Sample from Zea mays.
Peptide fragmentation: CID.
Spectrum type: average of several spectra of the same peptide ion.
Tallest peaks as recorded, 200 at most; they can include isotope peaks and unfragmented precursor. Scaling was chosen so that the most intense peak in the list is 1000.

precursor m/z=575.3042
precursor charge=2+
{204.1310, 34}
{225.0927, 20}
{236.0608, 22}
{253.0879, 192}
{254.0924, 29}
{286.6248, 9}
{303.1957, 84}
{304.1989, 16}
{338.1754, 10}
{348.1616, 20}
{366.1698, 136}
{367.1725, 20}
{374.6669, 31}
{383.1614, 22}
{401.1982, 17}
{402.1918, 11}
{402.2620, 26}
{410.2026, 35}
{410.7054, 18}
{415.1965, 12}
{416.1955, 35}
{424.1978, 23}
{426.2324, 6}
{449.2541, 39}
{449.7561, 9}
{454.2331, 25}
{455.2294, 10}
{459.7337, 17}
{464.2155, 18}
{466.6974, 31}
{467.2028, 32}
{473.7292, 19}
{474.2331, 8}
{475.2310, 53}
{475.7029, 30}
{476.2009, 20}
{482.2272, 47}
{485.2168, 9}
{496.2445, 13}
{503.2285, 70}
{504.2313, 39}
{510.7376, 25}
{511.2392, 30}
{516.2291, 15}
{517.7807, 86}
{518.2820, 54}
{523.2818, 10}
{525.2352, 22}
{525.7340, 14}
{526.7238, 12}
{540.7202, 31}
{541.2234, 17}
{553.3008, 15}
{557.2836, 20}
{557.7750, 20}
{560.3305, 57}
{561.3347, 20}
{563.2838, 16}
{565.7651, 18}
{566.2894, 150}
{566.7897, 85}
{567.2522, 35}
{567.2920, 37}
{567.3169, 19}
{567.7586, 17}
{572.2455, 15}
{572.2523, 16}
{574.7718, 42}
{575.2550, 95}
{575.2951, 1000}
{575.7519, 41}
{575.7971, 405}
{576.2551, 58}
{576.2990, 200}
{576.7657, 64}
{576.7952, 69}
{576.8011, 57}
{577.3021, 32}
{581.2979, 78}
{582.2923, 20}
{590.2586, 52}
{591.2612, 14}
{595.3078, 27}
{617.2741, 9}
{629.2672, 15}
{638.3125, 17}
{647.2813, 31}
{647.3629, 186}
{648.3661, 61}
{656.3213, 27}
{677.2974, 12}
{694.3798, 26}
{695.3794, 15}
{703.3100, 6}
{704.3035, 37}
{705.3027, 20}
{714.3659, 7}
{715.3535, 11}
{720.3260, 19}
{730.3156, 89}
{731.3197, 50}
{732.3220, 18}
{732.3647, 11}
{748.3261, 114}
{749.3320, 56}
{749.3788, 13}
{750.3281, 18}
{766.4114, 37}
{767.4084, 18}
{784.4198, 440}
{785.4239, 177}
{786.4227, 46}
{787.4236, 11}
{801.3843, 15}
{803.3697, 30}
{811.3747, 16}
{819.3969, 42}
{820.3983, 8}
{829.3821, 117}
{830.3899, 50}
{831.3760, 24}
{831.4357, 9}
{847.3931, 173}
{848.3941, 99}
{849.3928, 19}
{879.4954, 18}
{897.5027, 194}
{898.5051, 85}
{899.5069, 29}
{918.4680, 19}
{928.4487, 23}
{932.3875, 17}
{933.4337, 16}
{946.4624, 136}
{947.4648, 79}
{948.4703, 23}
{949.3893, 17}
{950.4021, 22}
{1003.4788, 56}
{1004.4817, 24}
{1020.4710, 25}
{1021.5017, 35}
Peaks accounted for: 204.13: y2 | 303.20: y3 | 402.26: y4 | 560.33: y6 | 647.36: y7 | 784.42: y8 | 897.50: y9 | 449.25: y9++ | 517.78: y10++ | 253.09: b2 | 366.17: b3 | 503.23: b4 | 590.26: b5 | 647.28: b6 | 748.33: b7 | 374.67: b7++ | 847.39: b8 | 424.20: b8++ | 946.46: b9 | 473.73: b9++ | 1003.48: b10 | 766.41: y8-H2O | 879.50: y9-H2O | 348.16: b3-H2O | 485.22: b4-H2O | 572.25: b5-H2O | 286.62: b5-H2O++ | 629.27: b6-H2O | 730.32: b7-H2O | 829.38: b8-H2O | 415.20: b8-H2O++ | 928.45: b9-H2O | 225.09: a2 | 338.18: a3 | 475.23: a4 | 720.33: a7 | 819.40: a8 | 918.47: a9 | 566.29: precursor-H2O++ | 575.30: precursor++ | 383.16: internal HSGT | 254.09: b2 13C | 304.20: y3 13C | 367.17: b3 13C | 449.76: y9++ 13C | 474.23: b9++ 13C | 504.23: b4 13C | 518.28: y10++ 13C | 561.33: y6 13C | 566.79: precursor-H2O++ 13C | 567.29: precursor-H2O++ 13C2 | 575.80: precursor++ 13C | 576.30: precursor++ 13C2 | 576.80: precursor++ 13C3 | 576.80: precursor++ 13C3 | 591.26: b5 13C | 648.37: y7 13C | 731.32: b7-H2O 13C | 732.32: b7-H2O 13C2 | 749.33: b7 13C | 750.33: b7 13C2 | 767.41: y8-H2O 13C | 785.42: y8 13C | 786.42: y8 13C2 | 787.42: y8 13C3 | 820.40: a8 13C | 830.39: b8-H2O 13C | 848.39: b8 13C | 849.39: b8 13C2 | 898.51: y9 13C | 899.51: y9 13C2 | 947.46: b9 13C | 948.47: b9 13C2 | 1004.48: b10 13C
Candidate: DHIHSGTVVGK
Confidence in the match: 99%
Share of listed intensity explained: 78% | From protein: Ribulose bisphosphate carboxylase large chain (rbcL, P00874) | Position in protein: 324-334 | Organism: Zea mays